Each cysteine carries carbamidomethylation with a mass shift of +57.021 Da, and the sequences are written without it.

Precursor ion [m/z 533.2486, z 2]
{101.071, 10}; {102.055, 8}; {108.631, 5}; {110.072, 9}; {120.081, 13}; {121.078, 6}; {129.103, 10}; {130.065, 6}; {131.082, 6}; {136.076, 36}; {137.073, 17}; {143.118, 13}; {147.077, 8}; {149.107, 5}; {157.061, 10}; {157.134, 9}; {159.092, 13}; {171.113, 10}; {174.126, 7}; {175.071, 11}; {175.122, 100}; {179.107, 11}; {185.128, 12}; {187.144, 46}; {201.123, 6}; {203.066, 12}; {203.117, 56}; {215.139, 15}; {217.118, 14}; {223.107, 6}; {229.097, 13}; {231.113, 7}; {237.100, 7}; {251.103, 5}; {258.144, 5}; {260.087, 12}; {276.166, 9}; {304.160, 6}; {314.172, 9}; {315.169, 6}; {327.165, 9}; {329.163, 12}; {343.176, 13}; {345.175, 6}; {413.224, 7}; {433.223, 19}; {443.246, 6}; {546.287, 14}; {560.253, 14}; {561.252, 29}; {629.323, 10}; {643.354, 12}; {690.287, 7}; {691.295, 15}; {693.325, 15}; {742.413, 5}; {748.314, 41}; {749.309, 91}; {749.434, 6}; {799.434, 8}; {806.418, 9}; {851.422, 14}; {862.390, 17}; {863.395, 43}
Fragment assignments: y_1 +R 175.122, y_2 +E 304.160, y_4 +EL 546.287, y_5 +M(+15.99) 693.325, y_6 +L 806.418, b_2 +SD 203.066, b_3 +G 260.087, y_5-CH4SO 629.323, y_6-CH4SO 742.413, y_7-CH4SO 799.434, a_2 175.071, E immonium 102.055
Rank 1: SDGLM(+15.99)ELER
Confidence: high
PTMs: oxidation on M5
Precursor mass error: +1.7 ppm
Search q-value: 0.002
From protein: Peptidase M6-like domain-containing protein (LOC112290453, A0A7I4AJ60)
Species: Physcomitrium patens
Measured neutral mass: 1064.483 Da
Stretches of unproven order: S1-D2, E6-L7

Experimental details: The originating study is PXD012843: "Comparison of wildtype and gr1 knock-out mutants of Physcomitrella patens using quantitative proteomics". Source species: Physcomitrium patens. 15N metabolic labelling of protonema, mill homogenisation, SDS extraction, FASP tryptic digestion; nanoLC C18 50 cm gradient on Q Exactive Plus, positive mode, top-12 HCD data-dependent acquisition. Conditions of this sample: material: protonema; treatment: high light; time: 1 h; mixed genotypes: wild type background (plastid roGFP2 sensor line) and gr1 knockout. Proteins were proteolysed with trypsin. The method of fragmentation was HCD.